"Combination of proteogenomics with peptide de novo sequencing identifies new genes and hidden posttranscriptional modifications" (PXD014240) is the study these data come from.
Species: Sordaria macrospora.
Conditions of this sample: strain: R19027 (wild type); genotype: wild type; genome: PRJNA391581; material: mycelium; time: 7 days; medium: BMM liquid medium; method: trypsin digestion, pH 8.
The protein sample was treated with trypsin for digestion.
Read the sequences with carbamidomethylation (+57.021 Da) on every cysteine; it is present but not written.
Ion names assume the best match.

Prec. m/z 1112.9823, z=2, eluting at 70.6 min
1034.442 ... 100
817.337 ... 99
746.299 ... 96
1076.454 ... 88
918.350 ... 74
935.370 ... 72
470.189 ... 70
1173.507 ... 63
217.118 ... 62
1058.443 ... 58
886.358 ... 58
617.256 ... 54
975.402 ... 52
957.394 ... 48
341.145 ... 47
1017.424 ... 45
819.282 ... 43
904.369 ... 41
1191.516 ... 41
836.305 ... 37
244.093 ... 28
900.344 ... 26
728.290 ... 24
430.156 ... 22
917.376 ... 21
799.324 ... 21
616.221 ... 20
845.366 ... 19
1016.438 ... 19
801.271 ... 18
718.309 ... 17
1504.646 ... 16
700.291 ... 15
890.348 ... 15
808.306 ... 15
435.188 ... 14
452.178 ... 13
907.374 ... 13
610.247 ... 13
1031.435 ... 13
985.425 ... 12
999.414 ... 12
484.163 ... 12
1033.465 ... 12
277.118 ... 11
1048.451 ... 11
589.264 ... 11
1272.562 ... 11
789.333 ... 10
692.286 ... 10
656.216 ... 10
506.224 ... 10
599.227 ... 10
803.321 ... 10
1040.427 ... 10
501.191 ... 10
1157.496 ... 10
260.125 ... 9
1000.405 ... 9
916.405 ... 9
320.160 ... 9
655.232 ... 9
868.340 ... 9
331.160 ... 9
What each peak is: 1034.44: b10, 1076.45: y11-H2O, 918.35: b9-NH3, 935.37: b9, 470.19: internal PGGEE, 1173.51: y12-H2O, 217.12: y2, 617.26: internal PGGEEF, 341.15: internal PGGE, 1017.42: b10-NH3, 819.28: b8-NH3, 1191.52: y12, 836.31: b8, 244.09: b2, 430.16: b4, 616.22: b6, 1016.44: b10-H2O, 808.31: a8, 435.19: internal DGYV, 907.37: a9, 484.16: b5-NH3, 277.12: internal EF, 1272.56: y13-H2O, 656.22: b7-NH3, 501.19: b5, 260.13: internal SAT, 320.16: internal GYV, 655.23: b7-H2O, 331.16: internal ASAT
Candidate peptides:
#1 NEGEADGYVVPGGEEFEASATP, 90%
Calculated mass: 2223.9444 Da
Error: +2.5 ppm
Explained intensity: 55%
Bonds covered: 8 of 21
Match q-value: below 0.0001
From protein: Mannosyl-oligosaccharide glucosidase (SMACR_02453, A0A8S8ZVH8)
Residues: 1026-1047
Measured neutral mass: 2223.950 Da